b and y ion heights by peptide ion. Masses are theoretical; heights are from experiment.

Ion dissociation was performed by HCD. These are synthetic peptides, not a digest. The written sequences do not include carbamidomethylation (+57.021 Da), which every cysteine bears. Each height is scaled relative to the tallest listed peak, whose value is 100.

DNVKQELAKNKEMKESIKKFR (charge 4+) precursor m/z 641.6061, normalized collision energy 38
175.119 100 y1
230.077 96 b2
289.692 6 y4 2+
322.187 18 y2
329.146 8 b3
389.750 8 y6 2+
450.282 41 y3
510.264 6 b13 3+
518.319 10 y8 2+
578.377 45 y4
583.839 20 y9 2+
585.299 15 b5
648.361 13 y10 2+
691.461 11 y5
699.373 9 b12 2+
712.408 19 y11 2+
714.342 22 b6
745.760 13 y18 3+
769.430 27 y12 2+
778.493 37 y6
833.477 16 y13 2+
868.996 10 y14 2+
907.536 39 y7
990.059 8 y16 2+
1035.631 14 y8
1166.671 10 y9
1167.670 9 y19 2+
1295.714 8 y10

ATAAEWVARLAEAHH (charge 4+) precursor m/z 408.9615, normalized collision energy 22
173.092 29 b2
244.129 2 b3
315.166 3 b4
335.186 7 y9 3+
397.212 7 y10 3+
417.222 6 y7 2+
444.209 5 b5
452.741 100 y8 2+
463.906 8 y12 3+
487.585 10 y13 3+
502.275 72 y9 2+
521.267 7 y14 3+
595.315 67 y10 2+
630.288 5 b6
659.836 48 y11 2+
677.337 2 y6
695.355 38 y12 2+
730.873 4 y13 2+

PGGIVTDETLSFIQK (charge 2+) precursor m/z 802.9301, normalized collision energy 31
147.113 56 y1
155.081 18 b2
212.103 41 b3
275.171 76 y2
325.187 29 b4
388.255 38 y3
424.255 46 b5
525.303 9 b6
535.324 32 y4
622.356 50 y5
640.330 15 b7
735.440 20 y6
769.373 10 b8
836.488 32 y7
870.420 19 b9
965.530 33 y8
983.504 9 b10
1070.536 10 b11
1080.557 38 y9
1181.605 100 y10
1217.605 22 b12
1280.673 12 y11
1330.689 11 b13
1458.747 5 b14

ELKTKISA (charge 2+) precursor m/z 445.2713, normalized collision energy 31
177.087 100 y2
243.134 9 b2
290.171 5 y3
324.208 19 y6 2+
371.229 7 b3
380.750 8 y7 2+
400.747 23 b7 2+
418.266 20 y4
472.277 5 b4
519.314 30 y5
647.409 50 y6
713.456 5 b6

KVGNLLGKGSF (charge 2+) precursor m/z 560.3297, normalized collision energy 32
166.086 94 y1
228.171 27 b2
253.118 39 y2
438.235 42 y4
477.790 33 b10 2+
495.256 94 y5
512.319 21 b5
608.340 48 y6
625.403 39 b6
682.425 24 b7
721.424 24 y7
810.520 36 b8
892.489 100 y9
991.557 42 y10

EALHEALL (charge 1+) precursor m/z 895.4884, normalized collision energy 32
201.087 12 b2
451.230 100 b4
580.273 85 b5
582.325 24 y5
651.310 85 b6
764.394 13 b7

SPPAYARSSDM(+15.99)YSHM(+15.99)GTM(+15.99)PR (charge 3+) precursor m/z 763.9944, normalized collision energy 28
185.092 41 b2
353.182 3 b4
431.189 14 y7 2+
474.705 3 y8 2+
577.276 14 y5
590.259 7 b11 2+
629.754 21 y10 2+
715.306 10 b13 2+
724.312 10 y6
783.836 7 b14 2+
857.353 3 b15 2+
861.371 3 y7
887.869 3 y15 2+
969.401 10 y16 2+
1004.919 10 y17 2+
1032.474 21 b10
1053.446 100 y18 2+